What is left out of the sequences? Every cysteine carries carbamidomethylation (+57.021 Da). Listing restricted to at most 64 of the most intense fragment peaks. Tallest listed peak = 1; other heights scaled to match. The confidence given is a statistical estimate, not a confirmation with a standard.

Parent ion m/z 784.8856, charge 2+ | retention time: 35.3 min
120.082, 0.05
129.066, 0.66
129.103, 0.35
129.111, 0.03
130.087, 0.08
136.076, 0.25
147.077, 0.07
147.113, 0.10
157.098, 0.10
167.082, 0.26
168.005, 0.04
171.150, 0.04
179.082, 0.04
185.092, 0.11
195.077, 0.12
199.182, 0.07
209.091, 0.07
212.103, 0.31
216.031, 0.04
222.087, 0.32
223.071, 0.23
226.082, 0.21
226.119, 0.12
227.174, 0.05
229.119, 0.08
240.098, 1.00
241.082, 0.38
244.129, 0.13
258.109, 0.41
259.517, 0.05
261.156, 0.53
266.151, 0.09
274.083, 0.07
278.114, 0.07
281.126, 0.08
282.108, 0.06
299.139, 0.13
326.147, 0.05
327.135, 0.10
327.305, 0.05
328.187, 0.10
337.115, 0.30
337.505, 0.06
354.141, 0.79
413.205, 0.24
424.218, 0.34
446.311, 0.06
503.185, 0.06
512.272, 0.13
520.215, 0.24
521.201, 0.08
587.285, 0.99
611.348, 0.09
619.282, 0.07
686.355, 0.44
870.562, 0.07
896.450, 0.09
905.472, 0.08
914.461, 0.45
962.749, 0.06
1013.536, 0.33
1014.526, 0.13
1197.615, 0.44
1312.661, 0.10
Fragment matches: 147.113 is y1; 261.156 is y2; 424.218 is y3; 587.285 is y4; 686.355 is y5; 914.461 is y7; 1013.536 is y8; 1197.615 is y10; 258.109 is b2; 129.103 is y1-H2O; 130.087 is y1-NH3; 244.129 is y2-NH3; 896.450 is y7-H2O; 240.098 is b2-H2O; 241.082 is b2-NH3; 354.141 is b3-H2O; 157.098 is internal PS-CO; 167.082 is internal PS-H2O; 185.092 is internal PS; 212.103 is internal NP; 229.119 is internal VE; 278.114 is internal YN; 299.139 is internal YY-CO; 327.135 is internal YY; 328.187 is internal VEV; 413.205 is internal PSVE; 512.272 is internal PSVEV; 136.076 is Imm-Y
Putative peptide: EQNPSVEVVYYNK [0.99]
Mods: none
Theoretical neutral mass: 1567.7518 Da
Precursor error: +3.1 ppm
Backbone bonds with an ion: 9 of 12
Precursor neutral mass: 1567.757 Da
Order taken from the database: E1-Q2, P4-S5, E7-V8

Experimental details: Sample origin: Homo sapiens. Peptides were fragmented with HCD.